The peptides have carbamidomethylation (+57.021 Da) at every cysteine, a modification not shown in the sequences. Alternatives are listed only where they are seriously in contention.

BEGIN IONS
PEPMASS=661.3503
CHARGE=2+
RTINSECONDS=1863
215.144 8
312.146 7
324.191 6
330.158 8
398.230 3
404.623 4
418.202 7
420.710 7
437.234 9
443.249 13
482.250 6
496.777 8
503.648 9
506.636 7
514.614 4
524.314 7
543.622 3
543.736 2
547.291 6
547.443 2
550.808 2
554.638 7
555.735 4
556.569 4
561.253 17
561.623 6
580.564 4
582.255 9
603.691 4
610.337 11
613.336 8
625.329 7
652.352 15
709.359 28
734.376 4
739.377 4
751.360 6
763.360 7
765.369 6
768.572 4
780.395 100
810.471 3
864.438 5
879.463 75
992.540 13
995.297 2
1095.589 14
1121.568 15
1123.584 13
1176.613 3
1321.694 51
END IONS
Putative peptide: TVELVAYAGDRK (0.90)
Elemental formula: C58H96N16O19; Precursor mass error: -13.4 ppm; Matched intensity: 44%; Residues whose order the peaks leave open: T1-E3, Y7-K12
Peak labels: 780.395 y7+; 879.463 y8+; 709.359 y6+; 652.352 precursor-H2O++; 992.540 y9+; 443.249 b4+; 496.777 y9++

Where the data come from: Digest: trypsin. Spectra were acquired on timsTOF Pro.